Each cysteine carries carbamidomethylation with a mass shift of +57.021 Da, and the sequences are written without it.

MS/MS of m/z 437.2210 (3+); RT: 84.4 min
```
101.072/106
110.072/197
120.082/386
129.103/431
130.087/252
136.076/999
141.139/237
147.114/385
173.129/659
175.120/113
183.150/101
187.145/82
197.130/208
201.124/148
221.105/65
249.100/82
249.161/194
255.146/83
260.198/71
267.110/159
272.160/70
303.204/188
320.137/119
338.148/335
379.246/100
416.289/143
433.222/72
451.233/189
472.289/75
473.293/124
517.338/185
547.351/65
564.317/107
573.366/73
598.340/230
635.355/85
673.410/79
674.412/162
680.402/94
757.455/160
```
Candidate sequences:
* TVDDFTHFSLK (confidence 55%)
Peak annotations: 110.072 is H immonium, 120.082 is F immonium, 129.103 is y1-18, 130.087 is y1-17, 147.114 is y1, 173.129 is a2, 201.124 is b2, 260.198 is y2

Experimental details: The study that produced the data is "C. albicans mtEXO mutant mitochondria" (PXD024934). Organism of origin: Candida albicans. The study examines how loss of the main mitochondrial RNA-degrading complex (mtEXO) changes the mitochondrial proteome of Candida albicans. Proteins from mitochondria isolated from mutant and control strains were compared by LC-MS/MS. Conditions of this sample: material: isolated mitochondria; extract: FASP trypsin digest. Proteolysis was carried out with trypsin. Precursors were fragmented using HCD; instrument: LTQ Orbitrap Elite.